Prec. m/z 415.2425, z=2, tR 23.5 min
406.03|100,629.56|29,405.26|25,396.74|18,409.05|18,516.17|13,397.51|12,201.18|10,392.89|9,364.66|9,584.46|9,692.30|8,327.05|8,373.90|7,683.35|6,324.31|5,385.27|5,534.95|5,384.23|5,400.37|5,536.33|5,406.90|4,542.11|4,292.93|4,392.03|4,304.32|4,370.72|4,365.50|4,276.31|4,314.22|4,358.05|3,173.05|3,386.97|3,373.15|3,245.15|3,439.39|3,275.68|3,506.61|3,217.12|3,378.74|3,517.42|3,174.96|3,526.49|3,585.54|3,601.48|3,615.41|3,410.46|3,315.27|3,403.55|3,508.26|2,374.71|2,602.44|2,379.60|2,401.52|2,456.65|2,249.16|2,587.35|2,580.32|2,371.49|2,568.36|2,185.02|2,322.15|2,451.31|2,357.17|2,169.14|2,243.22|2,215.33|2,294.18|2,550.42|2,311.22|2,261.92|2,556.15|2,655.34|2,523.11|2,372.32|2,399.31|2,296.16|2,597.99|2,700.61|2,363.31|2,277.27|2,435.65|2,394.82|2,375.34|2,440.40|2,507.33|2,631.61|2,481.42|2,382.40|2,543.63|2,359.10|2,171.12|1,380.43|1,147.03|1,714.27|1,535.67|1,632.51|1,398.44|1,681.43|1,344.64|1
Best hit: AELVLER
Conf.: 0.60
Could also be: none in contention
Neutral mass: 828.470 Da
Fragment annotation: {"y2": 304.32, "y4": 516.17, "y5": 629.56, "b2": 201.18, "b3": 314.22, "b5": 526.49, "p-H2O^2": 406.03}

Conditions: Experimental condition: organism: Glycine max (soybean). Enzymatic digestion was performed using trypsin. The instrument in this experiment was LTQ Orbitrap. The fragment scans are low resolution (about ±0.5 m/z).